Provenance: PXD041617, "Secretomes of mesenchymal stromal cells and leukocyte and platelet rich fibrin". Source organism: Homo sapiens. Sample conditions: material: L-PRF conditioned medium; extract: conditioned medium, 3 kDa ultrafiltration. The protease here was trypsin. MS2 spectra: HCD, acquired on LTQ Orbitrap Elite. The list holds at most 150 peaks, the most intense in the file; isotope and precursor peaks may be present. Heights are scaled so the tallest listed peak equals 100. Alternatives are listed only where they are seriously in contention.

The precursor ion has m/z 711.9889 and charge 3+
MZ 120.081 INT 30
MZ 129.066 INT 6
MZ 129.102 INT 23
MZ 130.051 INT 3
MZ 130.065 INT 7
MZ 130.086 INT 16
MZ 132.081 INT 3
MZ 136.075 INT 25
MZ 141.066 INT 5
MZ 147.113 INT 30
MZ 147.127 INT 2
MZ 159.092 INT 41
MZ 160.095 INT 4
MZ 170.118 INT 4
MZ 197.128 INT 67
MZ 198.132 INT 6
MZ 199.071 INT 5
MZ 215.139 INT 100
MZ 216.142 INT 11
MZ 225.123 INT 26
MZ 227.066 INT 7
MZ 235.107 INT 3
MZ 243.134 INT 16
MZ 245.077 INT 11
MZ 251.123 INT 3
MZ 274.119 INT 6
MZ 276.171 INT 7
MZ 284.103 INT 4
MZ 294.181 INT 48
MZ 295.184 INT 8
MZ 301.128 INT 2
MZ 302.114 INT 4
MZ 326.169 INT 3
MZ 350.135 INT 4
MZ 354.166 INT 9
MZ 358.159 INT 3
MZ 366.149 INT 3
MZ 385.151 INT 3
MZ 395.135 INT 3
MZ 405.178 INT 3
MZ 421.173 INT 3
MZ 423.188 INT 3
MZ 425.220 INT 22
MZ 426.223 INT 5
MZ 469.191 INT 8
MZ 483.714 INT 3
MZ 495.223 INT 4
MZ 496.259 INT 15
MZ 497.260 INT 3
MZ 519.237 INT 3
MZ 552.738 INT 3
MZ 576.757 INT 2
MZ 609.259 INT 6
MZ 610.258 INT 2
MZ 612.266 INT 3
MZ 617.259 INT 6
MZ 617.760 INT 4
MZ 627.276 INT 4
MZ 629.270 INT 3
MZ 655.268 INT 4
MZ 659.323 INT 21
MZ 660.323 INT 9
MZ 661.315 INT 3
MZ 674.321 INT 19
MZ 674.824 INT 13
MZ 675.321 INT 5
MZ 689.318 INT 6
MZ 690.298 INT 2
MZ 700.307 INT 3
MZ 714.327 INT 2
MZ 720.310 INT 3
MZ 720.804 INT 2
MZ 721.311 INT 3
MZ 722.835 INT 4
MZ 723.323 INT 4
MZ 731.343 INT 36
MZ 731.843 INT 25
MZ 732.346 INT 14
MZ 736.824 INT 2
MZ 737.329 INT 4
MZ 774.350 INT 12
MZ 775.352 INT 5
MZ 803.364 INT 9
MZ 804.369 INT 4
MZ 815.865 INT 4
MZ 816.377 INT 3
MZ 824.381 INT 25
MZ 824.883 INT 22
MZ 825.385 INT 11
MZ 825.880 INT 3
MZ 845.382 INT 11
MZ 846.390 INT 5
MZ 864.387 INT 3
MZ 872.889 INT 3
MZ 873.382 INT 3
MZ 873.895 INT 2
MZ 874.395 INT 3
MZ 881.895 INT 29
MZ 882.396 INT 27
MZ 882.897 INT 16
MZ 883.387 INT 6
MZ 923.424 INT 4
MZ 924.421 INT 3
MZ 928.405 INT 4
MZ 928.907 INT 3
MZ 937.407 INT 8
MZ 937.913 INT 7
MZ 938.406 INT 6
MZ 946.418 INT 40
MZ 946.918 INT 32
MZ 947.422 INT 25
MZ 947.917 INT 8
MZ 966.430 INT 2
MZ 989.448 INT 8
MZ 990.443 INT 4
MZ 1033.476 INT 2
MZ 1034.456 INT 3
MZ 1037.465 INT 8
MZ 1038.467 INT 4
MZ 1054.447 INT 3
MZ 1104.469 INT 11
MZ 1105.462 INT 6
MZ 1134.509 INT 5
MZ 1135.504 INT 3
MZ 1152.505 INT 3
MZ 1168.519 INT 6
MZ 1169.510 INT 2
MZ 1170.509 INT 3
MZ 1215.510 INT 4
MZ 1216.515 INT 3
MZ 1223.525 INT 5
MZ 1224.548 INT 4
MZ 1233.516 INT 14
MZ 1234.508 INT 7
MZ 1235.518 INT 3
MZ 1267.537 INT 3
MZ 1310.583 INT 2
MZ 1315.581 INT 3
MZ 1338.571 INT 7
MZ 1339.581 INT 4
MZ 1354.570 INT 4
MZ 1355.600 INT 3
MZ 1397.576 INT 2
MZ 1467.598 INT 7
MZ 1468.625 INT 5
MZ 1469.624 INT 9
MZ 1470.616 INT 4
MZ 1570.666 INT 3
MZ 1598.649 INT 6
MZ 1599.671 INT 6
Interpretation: ELEDWNGRTSTADYAMFK - 99%
Formula: C93H136N24O32S; Explained intensity: 61%; From protein: Fibrinogen gamma chain (FGG, P02679); Residues: 275-292; Protein's organism: Homo sapiens; Measured neutral mass: 2132.945 Da; Order not fixed by the main ion series: E1-L2, G7-R8, T9-T11
Annotated peaks: imm F at 120.081, y1-H2O at 129.102, y1-NH3 at 130.086, imm Y at 136.075, y1 at 147.113, imm W at 159.092, imm W 13C at 160.095, a2 at 215.139, a2 13C at 216.142, b2-H2O at 225.123, internal-ED-H2O at 227.066, internal-YA at 235.107, b2 at 243.134, internal-ED at 245.077, internal-DW-CO at 274.119, y2-H2O at 276.171, y2 at 294.181, y2 13C at 295.184, internal-WN at 301.128, internal-DW at 302.114, internal-ADY at 350.135, b3-H2O at 354.166, internal-LED at 358.159, internal-YAM at 366.149, internal-ADYA at 421.173, y3 at 425.220, y3 13C at 426.223, b4-H2O at 469.191, y4 at 496.259, y4 13C at 497.260, b5-H2O at 655.268, y5 at 659.323, y5 13C at 660.323, y12(2+) at 674.321, y12(2+) 13C at 674.824, y12(2+) 13C2 at 675.321, y13-NH3(2+) at 722.835, y13(2+) at 731.343, y13(2+) 13C at 731.843, y13(2+) 13C2 at 732.346, y6 at 774.350, y6 13C at 775.352, y14-NH3(2+) at 815.865, y14(2+) at 824.381, y14(2+) 13C at 824.883, y14(2+) 13C2 at 825.385, y7 at 845.382, y7 13C at 846.390, y15-H2O(2+) at 872.889, y15-NH3(2+) at 873.382, y15(2+) at 881.895, y15(2+) 13C at 882.396, y15(2+) 13C2 at 882.897, y16-H2O(2+) at 937.407, y16-H2O(2+) 13C at 937.913, y10 at 1134.509, y10 13C at 1135.504, b10-H2O at 1170.509